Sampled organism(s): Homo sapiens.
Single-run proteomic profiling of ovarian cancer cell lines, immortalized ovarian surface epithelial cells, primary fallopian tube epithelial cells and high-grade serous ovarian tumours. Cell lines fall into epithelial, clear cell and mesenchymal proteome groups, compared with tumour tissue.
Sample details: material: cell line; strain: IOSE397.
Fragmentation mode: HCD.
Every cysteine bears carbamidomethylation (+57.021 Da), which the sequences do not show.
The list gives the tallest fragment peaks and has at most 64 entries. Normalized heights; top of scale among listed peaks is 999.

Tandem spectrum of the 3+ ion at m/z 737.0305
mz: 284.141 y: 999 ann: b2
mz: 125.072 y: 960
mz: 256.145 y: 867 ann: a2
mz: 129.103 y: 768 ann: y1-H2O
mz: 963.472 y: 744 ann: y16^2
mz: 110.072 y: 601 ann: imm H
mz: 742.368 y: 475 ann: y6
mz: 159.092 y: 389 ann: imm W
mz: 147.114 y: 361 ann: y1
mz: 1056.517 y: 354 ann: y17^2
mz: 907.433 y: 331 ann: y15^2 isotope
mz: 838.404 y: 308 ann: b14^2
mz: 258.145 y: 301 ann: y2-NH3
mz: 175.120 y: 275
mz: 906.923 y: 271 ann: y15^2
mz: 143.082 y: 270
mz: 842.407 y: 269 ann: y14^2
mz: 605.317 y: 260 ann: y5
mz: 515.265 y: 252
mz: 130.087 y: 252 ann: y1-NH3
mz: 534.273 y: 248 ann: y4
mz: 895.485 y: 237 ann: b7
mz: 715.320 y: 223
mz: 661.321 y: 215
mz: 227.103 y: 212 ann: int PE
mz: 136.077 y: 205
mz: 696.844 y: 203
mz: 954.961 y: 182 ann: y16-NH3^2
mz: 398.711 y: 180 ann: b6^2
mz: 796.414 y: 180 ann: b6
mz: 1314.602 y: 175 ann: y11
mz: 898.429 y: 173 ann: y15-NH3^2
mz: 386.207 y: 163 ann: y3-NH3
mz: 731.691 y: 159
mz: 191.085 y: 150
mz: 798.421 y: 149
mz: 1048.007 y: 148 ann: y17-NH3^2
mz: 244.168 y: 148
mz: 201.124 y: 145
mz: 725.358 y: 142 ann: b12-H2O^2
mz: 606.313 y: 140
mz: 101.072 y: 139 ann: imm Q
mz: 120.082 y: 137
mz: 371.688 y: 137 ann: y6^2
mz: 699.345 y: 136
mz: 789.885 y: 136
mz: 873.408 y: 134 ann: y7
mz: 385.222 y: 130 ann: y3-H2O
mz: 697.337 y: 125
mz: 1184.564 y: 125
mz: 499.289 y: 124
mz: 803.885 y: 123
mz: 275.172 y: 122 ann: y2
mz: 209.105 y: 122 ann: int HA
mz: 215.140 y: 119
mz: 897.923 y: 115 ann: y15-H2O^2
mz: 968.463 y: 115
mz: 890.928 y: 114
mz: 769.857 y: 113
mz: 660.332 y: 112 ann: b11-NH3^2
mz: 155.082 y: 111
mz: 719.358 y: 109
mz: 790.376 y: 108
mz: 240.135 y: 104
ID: PWLENRVPENTMHAMQQK
Probability correct: 99%
Mods: none
Elemental formula: C95H149N29O28S2
Calculated monoisotopic mass: 2208.0568 Da
Precursor mass error: +5.8 ppm
Share of listed intensity explained: 67%
Protein's organism: Homo sapiens
Neutral mass: 2208.070 Da
Order not shown by the fragments: N5-R6, P8-T11, M15-Q16